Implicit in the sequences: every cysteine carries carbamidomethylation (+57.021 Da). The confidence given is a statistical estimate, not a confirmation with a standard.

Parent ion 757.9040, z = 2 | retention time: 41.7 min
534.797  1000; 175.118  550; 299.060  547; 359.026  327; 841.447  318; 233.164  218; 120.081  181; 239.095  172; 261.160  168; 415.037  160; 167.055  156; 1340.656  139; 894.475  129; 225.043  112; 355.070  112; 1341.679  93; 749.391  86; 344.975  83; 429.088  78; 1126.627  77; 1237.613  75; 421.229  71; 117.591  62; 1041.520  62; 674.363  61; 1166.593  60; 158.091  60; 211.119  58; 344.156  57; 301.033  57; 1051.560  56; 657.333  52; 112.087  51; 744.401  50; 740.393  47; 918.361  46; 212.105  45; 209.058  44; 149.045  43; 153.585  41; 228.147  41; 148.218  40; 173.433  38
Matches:
1) FLADARPAAQIADR [90%]
Modifications: none
Chemical formula: C66H107N21O20
Share of listed intensity explained: 53%
Cleavages seen: 5 of 13
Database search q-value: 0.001
Protein's organism: Nitrospira moscoviensis
Precursor neutral mass: 1513.793 Da
What each peak is:
| m/z | ion |
|---|---|
| 112.087 | immonium R-NH3 |
| 120.081 | immonium F |
| 158.091 | y1-NH3+ |
| 175.118 | y1+ |
| 228.147 | internal-AR |
| 233.164 | a2+ |
| 261.160 | b2+ |
| 344.156 | y3-NH3+ |
| 421.229 | y8++ |
| 534.797 | y10++ |
| 657.333 | b6-NH3+ |
| 674.363 | b6+ |
| 744.401 | y7+ |
| 749.391 | precursor-NH3++ |
| 841.447 | y8+ |
| 1051.560 | y10-NH3+ |
| 1166.593 | y11-NH3+ |
| 1237.613 | y12-NH3+ |

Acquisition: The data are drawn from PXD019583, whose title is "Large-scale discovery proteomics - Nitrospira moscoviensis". The sample was taken from Nitrospira moscoviensis. Sample details: run type: fraction series; strain: M-1; genome: NZ_CP011801.1; material: cells; medium: NOB mineral salts medium with nitrite; setting: membrane bioreactor, steady state; extract: soluble protein fraction, high pH reversed-phase fractionated; fraction: high pH fraction 5. The protease here was trypsin. Mass spectrometer: Q Exactive.